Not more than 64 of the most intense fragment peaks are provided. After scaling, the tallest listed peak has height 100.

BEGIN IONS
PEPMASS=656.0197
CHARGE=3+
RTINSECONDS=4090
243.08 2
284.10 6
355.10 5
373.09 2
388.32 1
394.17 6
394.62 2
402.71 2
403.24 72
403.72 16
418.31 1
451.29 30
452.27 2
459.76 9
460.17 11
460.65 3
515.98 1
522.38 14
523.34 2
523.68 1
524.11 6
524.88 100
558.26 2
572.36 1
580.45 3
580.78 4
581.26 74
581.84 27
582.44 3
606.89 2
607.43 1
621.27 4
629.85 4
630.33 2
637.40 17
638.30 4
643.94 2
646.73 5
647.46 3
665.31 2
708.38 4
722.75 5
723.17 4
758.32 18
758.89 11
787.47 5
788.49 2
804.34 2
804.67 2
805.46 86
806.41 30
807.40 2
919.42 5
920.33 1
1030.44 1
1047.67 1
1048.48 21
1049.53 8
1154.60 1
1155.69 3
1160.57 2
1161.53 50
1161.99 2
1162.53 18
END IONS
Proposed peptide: [TMTpro]-DC[Carbamidomethyl]PEIELPADAK[TMTpro] (99%)
Intensity explained: 50%; Bond coverage: 8 of 11; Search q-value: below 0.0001; Observed mass: 1965.037 Da
Marked peaks:
* 451.29 = y1
* 522.38 = y2
* 637.40 = y3
* 708.38 = y4
* 805.46 = y5
* 403.24 = y5(2+)
* 459.76 = y6(2+)
* 1047.67 = y7
* 580.78 = y8(2+)
* 919.42 = b5
* 1048.48 = b6
* 1161.53 = b7
* 629.85 = b8(2+)
* 665.31 = b9(2+)
* 722.75 = b10(2+)
* 758.32 = b11(2+)
* 787.47 = y5-H2O
* 452.27 = y1 13C
* 523.34 = y2 13C
* 638.30 = y3 13C
* 788.49 = y5-H2O 13C
* 920.33 = b5 13C
* 1049.53 = b6 13C

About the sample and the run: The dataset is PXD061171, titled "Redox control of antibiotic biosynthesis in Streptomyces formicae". The biological material was derived from Streptomyces formicae. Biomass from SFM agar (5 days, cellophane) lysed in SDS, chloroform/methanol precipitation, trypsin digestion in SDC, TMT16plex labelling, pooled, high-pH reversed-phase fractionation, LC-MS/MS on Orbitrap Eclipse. Sample details: material: whole-cell biomass; medium: SFM agar; time: 5 days growth. Protease: trypsin. Fragmentation: CID; instrument: Orbitrap Eclipse. The fragment scans are low resolution (about ±0.5 m/z).